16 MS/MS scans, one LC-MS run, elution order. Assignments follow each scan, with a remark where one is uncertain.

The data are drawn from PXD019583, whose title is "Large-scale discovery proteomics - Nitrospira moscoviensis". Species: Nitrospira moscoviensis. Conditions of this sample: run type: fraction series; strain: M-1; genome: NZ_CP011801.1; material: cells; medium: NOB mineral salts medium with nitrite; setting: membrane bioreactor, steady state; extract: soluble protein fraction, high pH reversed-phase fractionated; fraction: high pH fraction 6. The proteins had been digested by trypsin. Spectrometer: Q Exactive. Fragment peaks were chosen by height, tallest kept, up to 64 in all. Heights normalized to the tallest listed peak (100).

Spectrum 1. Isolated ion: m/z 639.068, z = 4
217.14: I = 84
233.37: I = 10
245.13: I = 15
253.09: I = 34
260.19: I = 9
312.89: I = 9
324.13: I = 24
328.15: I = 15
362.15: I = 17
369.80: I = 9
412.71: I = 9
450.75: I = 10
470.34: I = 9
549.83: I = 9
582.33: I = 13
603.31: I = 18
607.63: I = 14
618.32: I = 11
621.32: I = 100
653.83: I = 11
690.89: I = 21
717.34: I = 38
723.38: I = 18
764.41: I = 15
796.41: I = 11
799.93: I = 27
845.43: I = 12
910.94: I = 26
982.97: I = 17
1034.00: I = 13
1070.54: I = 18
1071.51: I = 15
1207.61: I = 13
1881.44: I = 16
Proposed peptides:
1. MLAGLTGSPC[+57.0215]KEVHGPAKPGEQMR isolated at M+2 (prob. 90%)
Protein match: Putative UDP-glucose 4-epimerase (NITMOv2_4165, A0A0K2GHX0)
Precursor neutral mass: 2552.243 Da (M+2 peak)
Annotated peaks:
  717.34 y6
  845.43 y7
  1070.54 y10
  653.83 y12^2+
  910.94 y16^2+
  607.63 y16^3+
  982.97 y18^2+
  245.13 b2
  217.14 a2

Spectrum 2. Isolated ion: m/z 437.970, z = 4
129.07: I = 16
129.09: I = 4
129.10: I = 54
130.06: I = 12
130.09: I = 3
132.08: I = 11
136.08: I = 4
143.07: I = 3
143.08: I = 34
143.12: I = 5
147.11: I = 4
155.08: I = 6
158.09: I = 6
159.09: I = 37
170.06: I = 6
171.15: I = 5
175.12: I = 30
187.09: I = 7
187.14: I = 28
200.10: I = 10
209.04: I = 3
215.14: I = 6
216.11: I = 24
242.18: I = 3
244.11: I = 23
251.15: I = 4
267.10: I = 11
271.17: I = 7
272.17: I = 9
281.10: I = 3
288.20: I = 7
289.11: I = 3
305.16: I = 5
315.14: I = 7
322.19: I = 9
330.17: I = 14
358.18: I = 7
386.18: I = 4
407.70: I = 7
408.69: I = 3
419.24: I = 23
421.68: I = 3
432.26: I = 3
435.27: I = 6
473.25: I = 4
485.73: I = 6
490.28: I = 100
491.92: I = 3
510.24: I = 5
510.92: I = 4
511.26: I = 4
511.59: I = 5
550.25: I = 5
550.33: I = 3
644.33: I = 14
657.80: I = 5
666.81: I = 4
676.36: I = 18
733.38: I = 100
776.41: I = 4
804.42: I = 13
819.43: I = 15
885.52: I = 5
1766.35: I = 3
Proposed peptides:
1. AGATIHVVKPGETLFR and an iron(III) ion in place of three protons (+52.911 Da), position not fixed by the fragments (prob. 40%)
Precursor neutral mass: 1747.851 Da
Annotated peaks:
  175.12 y1
  322.19 y2
  435.27 y3
  550.25 y9^2+
  129.07 b2
  200.10 b3
  657.80 b13^2+
  158.09 y1-NH3
  305.16 y2-NH3

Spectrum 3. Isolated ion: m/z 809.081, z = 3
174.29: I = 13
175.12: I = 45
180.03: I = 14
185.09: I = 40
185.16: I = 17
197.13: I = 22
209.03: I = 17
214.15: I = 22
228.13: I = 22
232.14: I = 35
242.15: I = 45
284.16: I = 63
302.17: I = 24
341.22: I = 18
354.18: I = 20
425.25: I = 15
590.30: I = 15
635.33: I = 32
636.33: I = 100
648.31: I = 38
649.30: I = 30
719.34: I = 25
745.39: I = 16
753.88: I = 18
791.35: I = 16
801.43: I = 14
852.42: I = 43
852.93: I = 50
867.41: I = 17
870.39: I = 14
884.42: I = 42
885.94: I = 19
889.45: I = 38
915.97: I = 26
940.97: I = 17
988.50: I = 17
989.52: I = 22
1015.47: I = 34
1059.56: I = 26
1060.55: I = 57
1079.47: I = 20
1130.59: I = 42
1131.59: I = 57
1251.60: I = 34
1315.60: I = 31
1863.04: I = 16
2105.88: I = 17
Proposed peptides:
1. TTVLQLPQGAVHVSAVEM[+15.9949]QADGR isolated at M+2 (prob. 90%)
Protein match: Alpha,alpha-trehalose-phosphate synthase (UDP-forming) (NITMOv2_2494, A0A0K2GE99)
Precursor neutral mass: 2424.221 Da (M+2 peak)
Annotated peaks:
  175.12 y1
  232.14 y2
  1079.47 y10
  1315.60 y12
  884.42 y17^2+
  940.97 y18^2+
  302.17 b3
  1015.47 y10-CH4SO
  1251.60 y12-CH4SO
  649.30 y12-H2O^2+
  852.42 y17-CH4SO^2+
  185.09 b2-H2O
  284.16 b3-H2O
  228.13 GAV internal
  341.22 VLQ internal
  354.18 PQGA internal
  590.30 PQGAVH internal
  852.93 y17-CH4SO^2+ isotope

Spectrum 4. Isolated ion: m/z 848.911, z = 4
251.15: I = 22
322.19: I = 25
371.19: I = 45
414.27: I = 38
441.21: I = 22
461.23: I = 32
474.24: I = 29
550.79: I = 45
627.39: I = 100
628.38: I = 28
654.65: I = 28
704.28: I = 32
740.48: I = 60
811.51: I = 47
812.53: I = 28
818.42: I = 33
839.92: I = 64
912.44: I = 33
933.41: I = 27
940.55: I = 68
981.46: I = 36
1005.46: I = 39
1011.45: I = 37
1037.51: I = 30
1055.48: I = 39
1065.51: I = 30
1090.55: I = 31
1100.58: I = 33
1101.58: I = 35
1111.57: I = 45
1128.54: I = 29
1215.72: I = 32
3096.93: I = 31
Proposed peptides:
1. KVMDEC[+57.0215]GLALAQLHGDETASYC[+57.0215]EALGRPAVK isolated at M+3 (prob. 90%)
Protein match: N-(5'-phosphoribosyl)anthranilate isomerase (trpF, A0A0K2GCN3)
Precursor neutral mass: 3391.615 Da (M+3 peak)
Annotated peaks:
  414.27 y4
  627.39 y6
  740.48 y7
  811.51 y8
  940.55 y9
  1100.58 y10
  550.79 y10^2+
  912.44 y17^2+
  1037.51 y19^2+
  474.24 b4
  933.41 b8
  1128.54 y21-NH3^2+
  1055.48 b20-NH3^2+
  251.15 LH internal
  371.19 EALG internal
  1101.58 y10 isotope

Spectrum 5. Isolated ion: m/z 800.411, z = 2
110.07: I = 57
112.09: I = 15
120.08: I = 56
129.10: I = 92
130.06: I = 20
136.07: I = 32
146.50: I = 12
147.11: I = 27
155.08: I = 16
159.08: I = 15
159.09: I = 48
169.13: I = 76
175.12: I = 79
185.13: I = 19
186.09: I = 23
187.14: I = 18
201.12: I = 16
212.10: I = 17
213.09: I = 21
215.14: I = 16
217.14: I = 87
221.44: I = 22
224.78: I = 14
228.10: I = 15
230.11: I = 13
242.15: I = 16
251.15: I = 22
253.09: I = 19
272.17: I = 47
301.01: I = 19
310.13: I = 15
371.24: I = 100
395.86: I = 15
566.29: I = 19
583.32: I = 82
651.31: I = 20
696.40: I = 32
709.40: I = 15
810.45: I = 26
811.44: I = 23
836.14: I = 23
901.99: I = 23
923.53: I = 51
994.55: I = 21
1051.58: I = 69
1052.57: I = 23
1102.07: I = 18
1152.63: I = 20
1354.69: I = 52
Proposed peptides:
1. IMDSTGALNLPDVPR isolated at M+1 (prob. 99%)
Protein match: Dihydrolipoyl dehydrogenase (lpd, A0A0K2GHL2)
Precursor neutral mass: 1598.807 Da (M+1 peak)
Annotated peaks:
  175.12 y1
  272.17 y2
  371.24 y3
  583.32 y5
  696.40 y6
  810.45 y7
  923.53 y8
  994.55 y9
  1051.58 y10
  1152.63 y11
  1354.69 y13
  566.29 y5-NH3
  217.14 a2
  159.08 TG internal
  185.13 AL internal
  212.10 TGA-H2O internal
  213.09 PD internal
  230.11 TGA internal
  242.15 GAL internal
  112.09 imm R-NH3

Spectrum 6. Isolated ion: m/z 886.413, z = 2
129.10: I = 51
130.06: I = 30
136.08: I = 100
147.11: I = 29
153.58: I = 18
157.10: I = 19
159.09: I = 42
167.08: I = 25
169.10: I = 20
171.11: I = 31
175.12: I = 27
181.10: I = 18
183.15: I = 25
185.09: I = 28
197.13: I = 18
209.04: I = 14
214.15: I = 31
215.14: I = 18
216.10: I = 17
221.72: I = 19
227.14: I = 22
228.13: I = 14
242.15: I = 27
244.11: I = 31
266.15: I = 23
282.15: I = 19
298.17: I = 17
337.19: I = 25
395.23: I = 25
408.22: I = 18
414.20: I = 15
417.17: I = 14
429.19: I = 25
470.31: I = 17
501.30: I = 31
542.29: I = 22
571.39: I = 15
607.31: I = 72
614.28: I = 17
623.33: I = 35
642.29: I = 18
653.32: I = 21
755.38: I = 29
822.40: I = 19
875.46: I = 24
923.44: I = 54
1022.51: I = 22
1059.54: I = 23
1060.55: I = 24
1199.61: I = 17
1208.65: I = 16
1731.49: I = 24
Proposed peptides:
1. WGASEFAVTSQPDTFK isolated at M+1 (prob. 90%)
Protein match: Alcohol dehydrogenase, NADP-dependent (adhC, A0A0K2GIJ3)
Precursor neutral mass: 1770.811 Da (M+1 peak)
Annotated peaks:
  147.11 y1
  395.23 y3
  607.31 y5
  822.40 y7
  923.44 y8
  1022.51 y9
  244.11 b2
  129.10 y1-H2O
  216.10 GAS internal
  159.09 imm W

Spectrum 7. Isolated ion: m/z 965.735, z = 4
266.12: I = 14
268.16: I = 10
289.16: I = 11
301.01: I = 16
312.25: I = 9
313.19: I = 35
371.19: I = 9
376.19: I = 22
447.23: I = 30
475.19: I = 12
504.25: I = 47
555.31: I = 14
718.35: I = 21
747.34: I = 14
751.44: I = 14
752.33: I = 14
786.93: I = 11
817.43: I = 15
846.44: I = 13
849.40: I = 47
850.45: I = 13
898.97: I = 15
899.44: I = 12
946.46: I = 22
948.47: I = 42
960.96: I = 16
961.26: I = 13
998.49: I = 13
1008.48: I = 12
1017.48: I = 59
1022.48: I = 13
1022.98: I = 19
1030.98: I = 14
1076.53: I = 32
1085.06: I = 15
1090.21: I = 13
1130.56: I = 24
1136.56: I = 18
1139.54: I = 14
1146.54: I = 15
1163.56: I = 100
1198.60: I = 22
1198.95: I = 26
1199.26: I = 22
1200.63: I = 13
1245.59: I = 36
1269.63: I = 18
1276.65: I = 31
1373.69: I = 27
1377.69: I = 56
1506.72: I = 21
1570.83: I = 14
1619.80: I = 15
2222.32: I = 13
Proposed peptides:
1. QHPEVHGVAMVHHETTTGLLNPVKDIAEVVDSQNR isolated at M+2 (prob. 90%)
Protein match: 2-aminoethylphosphonate--pyruvate transaminase (phnW, A0A0K2G858)
Precursor neutral mass: 3858.911 Da (M+2 peak)
Annotated peaks:
  289.16 y2
  504.25 y4
  718.35 y6
  817.43 y7
  946.46 y8
  1017.48 y9
  1130.56 y10
  1245.59 y11
  1373.69 y12
  898.97 y16^2+
  1085.06 y20^2+
  266.12 b2
  1570.83 b29^2+
  1377.69 y25-H2O^2+
  475.19 b4-NH3
  1022.48 b19-H2O^2+
  1022.98 b19-NH3^2+
  1136.56 b21-NH3^2+
  960.96 p-NH3^4+

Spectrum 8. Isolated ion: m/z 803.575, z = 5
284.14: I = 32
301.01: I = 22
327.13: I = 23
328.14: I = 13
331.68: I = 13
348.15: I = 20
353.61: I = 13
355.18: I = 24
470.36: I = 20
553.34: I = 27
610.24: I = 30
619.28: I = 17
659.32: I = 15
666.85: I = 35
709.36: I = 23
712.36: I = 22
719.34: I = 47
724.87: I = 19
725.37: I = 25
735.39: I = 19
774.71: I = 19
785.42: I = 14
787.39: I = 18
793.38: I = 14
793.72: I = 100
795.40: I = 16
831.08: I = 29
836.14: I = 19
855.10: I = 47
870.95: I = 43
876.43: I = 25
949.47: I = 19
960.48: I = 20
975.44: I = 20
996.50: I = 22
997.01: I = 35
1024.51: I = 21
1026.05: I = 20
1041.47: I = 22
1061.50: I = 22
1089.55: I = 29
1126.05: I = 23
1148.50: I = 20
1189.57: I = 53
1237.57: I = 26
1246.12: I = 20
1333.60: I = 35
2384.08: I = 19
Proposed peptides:
1. NNSPDAGPGDPGSPWAIGAEEGGHTAVHPELGTLEDFRR isolated at M+3 (prob. 25%)
2. N[+0.9840]NSPDAGPGDPGSPWAIGAEEGGHTAVHPELGTLEDFRR isolated at M+2 (prob. 15%)
3. NN[+0.9840]SPDAGPGDPGSPWAIGAEEGGHTAVHPELGTLEDFRR isolated at M+2 (prob. 15%)
Either deamidation, or the instrument picked a heavier isotope.
Precursor neutral mass: 4012.839 Da (M+3 peak)
Annotated peaks (first sequence):
  666.85 y11^2+
  735.39 y12^2+
  870.95 y15^2+
  996.50 y18^2+
  1189.57 y22^2+
  793.38 y22^3+
  1246.12 y23^2+
  831.08 y23^3+
  793.72 y22^3+ isotope
  997.01 y18^2+ isotope

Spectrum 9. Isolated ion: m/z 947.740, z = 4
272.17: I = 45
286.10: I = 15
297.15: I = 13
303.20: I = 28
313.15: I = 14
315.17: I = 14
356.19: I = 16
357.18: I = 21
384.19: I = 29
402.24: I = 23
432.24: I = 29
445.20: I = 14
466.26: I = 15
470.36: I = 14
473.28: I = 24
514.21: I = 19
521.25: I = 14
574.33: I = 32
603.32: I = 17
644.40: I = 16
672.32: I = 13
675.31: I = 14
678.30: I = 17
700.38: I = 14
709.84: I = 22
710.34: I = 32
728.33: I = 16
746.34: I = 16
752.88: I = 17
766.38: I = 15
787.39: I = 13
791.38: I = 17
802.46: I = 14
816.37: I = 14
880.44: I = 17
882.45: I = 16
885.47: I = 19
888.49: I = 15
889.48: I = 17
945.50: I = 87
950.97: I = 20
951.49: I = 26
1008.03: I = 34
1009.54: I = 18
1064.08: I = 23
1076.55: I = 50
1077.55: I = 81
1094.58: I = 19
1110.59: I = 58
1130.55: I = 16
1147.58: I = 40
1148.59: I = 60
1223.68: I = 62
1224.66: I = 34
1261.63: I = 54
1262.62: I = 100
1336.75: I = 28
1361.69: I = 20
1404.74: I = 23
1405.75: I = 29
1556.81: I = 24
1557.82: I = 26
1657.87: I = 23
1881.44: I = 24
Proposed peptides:
1. GAPASPLPHSAQSGSGSGIIIDQTGYILTNNHLVEGVK isolated at M+2 (prob. 90%)
Protein match: Trypsin-like serine peptidase, S1C (NITMOv2_0373, A0A0K2G7G1)
Precursor neutral mass: 3786.931 Da (M+2 peak)
Annotated peaks:
  303.20 y3
  432.24 y4
  644.40 y6
  1009.54 y9
  1110.59 y10
  1223.68 y11
  1336.75 y12
  1657.87 y15
  1064.08 y19^2+
  297.15 b4
  384.19 b5
  356.19 a5
  315.17 GSGI internal
  357.18 IDQ internal
  466.26 PASPL internal
  521.25 PHSAQ internal
  603.32 PLPHSA internal

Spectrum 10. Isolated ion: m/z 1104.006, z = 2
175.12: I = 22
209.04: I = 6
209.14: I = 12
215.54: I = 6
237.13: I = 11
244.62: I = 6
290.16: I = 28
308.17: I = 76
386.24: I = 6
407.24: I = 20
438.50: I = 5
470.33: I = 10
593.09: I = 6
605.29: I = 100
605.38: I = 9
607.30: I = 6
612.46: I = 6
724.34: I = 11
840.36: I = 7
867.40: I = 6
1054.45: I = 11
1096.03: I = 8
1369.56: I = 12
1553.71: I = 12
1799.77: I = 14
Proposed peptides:
1. GLHVMDALSEVGYNDPAMMR isolated at M+1 (prob. 90%)
Protein match: Uncharacterized protein (NITMOv2_2441, A0A0K2GDA6)
Precursor neutral mass: 2205.997 Da (M+1 peak)
Annotated peaks:
  175.12 y1
  605.29 y5
  1054.45 y9
  1553.71 y14
  1799.77 y16
  308.17 b3
  407.24 b4
  724.34 b7
  290.16 b3-H2O
  209.14 HV-CO internal
  237.13 HV internal

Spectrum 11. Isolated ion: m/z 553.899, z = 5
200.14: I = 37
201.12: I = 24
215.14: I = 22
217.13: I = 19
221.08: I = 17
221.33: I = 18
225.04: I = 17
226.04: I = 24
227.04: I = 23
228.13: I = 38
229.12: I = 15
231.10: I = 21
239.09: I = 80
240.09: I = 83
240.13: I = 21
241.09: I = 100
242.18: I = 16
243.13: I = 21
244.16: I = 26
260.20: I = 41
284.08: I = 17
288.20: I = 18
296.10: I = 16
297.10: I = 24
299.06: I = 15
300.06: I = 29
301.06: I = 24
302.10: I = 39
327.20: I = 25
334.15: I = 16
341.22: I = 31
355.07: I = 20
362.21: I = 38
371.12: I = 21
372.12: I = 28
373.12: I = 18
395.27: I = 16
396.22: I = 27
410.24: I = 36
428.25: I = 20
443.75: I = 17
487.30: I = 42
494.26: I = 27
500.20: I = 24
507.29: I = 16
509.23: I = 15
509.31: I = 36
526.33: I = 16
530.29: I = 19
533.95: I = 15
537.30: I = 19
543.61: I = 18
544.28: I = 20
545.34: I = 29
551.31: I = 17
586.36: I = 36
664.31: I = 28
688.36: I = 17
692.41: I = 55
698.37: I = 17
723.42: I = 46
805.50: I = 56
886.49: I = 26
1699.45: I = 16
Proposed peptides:
1. EKGIPFTEVLKEYELTYHVQLAR isolated at M+2 (prob. 60%)
Precursor neutral mass: 2764.459 Da (M+2 peak)
Annotated peaks:
  487.30 y4
  586.36 y5
  723.42 y6
  362.21 y6^2+
  886.49 y7
  443.75 y7^2+
  428.25 b4
  240.13 b2-H2O
  410.24 b4-H2O
  507.29 b5-H2O

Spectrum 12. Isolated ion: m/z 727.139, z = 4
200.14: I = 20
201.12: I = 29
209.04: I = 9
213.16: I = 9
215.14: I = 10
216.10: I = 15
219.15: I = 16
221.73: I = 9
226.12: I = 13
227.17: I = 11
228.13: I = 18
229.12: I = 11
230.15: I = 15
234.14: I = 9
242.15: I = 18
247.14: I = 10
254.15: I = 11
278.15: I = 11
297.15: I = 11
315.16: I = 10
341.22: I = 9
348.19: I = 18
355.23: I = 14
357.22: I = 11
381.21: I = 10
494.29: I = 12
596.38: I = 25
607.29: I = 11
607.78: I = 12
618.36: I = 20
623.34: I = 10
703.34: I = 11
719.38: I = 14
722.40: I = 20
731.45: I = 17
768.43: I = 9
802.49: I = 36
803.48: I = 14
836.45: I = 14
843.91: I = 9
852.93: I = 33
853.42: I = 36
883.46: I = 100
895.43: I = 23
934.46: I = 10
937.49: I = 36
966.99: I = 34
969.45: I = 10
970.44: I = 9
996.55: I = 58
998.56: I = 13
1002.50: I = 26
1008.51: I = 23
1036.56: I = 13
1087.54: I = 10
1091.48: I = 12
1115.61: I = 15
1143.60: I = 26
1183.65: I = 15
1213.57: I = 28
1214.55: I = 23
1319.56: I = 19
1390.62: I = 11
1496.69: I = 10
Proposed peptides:
1. LGTLTKPVTDRDEYDIDAVALLQVMK isolated at M+1 (prob. 90%)
Protein match: Nucleotidyltransferase (NITMOv2_3042, A0A0K2GFS5)
Precursor neutral mass: 2904.527 Da (M+1 peak)
Annotated peaks:
  278.15 y2
  618.36 y5
  731.45 y6
  802.49 y7
  852.93 b15^2+
  966.99 b17^2+
  1002.50 b18^2+
  1087.54 b20^2+
  853.42 y15-NH3^2+
  254.15 b3-H2O
  596.38 b6-H2O
  843.91 b15-H2O^2+
  722.40 p-H2O^4+
  242.15 AVA internal
  341.22 LQV internal
  355.23 LLQ internal

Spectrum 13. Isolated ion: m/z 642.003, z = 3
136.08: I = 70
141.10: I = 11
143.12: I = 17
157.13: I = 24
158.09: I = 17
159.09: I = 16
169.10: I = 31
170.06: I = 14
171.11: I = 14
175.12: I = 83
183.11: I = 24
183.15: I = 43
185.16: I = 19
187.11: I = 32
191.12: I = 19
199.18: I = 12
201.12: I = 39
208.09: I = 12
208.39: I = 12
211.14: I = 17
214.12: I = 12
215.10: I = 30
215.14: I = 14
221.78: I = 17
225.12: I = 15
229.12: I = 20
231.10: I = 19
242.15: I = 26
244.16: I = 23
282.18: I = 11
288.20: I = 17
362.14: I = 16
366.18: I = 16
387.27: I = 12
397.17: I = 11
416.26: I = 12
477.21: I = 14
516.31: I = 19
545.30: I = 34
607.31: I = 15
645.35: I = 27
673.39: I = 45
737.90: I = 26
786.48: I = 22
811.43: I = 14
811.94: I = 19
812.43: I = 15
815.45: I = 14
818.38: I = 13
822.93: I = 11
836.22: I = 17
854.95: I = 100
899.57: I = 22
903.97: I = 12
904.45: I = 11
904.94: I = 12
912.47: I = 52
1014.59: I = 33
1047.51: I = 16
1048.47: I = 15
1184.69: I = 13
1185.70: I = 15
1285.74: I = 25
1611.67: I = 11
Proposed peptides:
1. VDSFFRVEQGLEEVIR isolated at M+1 (prob. 99%)
Protein match: J domain-containing protein (NITMOv2_2097, A0A0K2GCD5)
Precursor neutral mass: 1922.987 Da (M+1 peak)
Annotated peaks:
  175.12 y1
  288.20 y2
  387.27 y3
  516.31 y4
  645.35 y5
  815.45 y7
  737.90 y12^2+
  811.43 y13^2+
  854.95 y14^2+
  912.47 y15^2+
  215.10 b2
  158.09 y1-NH3
  187.11 a2
  811.94 y13^2+ isotope

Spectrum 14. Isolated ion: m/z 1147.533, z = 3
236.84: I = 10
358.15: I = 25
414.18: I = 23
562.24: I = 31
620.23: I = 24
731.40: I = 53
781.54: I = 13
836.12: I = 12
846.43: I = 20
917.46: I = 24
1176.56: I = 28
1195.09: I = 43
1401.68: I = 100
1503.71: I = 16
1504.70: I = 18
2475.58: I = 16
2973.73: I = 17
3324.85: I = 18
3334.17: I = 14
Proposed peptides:
1. GMGGMGFPGMQPPAREEGVTYLC[+57.0215]VADVQITDR isolated at M+1 (prob. 60%)
Precursor neutral mass: 3439.577 Da (M+1 peak)
Annotated peaks:
  731.40 y6
  846.43 y7
  917.46 y8
  1176.56 y10
  1195.09 y21^2+
  1401.68 y25^2+
  1503.71 y27^2+
  620.23 b7-H2O
  414.18 PGMQ internal

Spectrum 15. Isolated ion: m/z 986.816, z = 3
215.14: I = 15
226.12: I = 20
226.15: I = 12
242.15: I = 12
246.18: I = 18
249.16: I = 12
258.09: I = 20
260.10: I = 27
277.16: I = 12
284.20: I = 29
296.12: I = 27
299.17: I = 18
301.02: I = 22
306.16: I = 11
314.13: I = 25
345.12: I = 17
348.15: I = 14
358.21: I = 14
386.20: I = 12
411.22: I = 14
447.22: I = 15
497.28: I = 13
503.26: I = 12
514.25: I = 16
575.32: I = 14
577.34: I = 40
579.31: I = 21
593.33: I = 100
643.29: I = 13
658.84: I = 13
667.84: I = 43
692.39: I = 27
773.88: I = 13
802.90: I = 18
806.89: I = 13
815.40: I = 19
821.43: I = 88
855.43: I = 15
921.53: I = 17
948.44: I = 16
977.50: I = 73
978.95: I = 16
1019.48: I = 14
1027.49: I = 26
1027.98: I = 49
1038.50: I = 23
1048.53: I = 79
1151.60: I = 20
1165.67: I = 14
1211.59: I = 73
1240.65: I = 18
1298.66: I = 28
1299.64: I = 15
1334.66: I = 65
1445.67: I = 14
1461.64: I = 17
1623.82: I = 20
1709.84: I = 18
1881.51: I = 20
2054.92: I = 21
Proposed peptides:
1. GLIAGSYLEPC[+57.0215]SPQWFDDSKIPSYVK isolated at M+1 (prob. 90%)
Protein match: Lipoprotein (NITMOv2_1259, A0A0K2GAQ7)
Precursor neutral mass: 2957.426 Da (M+1 peak)
Annotated peaks:
  246.18 y2
  593.33 y5
  921.53 y8
  1151.60 y10
  1298.66 y11
  806.89 y13^2+
  1709.84 y14
  855.43 y14^2+
  978.95 y16^2+
  1027.49 y17^2+
  284.20 b3
  575.32 y5-H2O
  242.15 IAG internal
  345.12 PC[+57.0215]S internal
  447.22 PSYV internal

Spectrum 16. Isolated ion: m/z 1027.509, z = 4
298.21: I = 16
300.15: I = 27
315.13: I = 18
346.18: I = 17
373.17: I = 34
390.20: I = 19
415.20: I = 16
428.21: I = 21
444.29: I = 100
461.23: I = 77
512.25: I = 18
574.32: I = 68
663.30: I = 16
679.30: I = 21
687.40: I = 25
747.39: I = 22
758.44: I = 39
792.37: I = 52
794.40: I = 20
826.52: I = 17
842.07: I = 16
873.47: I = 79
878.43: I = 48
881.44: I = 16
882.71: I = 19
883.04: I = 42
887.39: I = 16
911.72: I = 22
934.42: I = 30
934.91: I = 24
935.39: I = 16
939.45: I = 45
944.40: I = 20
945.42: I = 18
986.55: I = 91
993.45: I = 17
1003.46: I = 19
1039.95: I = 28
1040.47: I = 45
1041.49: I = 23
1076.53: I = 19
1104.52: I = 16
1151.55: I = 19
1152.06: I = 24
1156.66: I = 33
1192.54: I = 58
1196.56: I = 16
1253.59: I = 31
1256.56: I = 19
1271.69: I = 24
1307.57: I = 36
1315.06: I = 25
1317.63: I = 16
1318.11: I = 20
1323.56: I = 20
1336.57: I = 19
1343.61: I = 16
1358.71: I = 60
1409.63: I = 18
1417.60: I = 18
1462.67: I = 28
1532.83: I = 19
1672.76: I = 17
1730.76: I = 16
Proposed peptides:
1. MRNNYLFTSESVTEGHPDKIADQISDGILDAIIAQDK isolated at M+2 (prob. 95%)
Protein match: S-adenosylmethionine synthase (metK, A0A0K2G880)
Precursor neutral mass: 4106.007 Da (M+2 peak)
Annotated peaks:
  390.20 y3
  461.23 y4
  574.32 y5
  687.40 y6
  758.44 y7
  873.47 y8
  986.55 y9
  1156.66 y11
  1271.69 y12
  1358.71 y13
  679.30 b5
  792.37 b6
  939.45 b7
  1256.56 b10
  1343.61 b11
  1672.76 b14
  1039.95 b18^2+
  1253.59 b22^2+
  1317.63 b23^2+
  373.17 y3-NH3
  512.25 b8-NH3^2+
  663.30 b11-H2O^2+
  1151.55 b20-H2O^2+
  298.21 AII internal
  300.15 IAD internal
  315.13 ADQ internal
  428.21 IADQ internal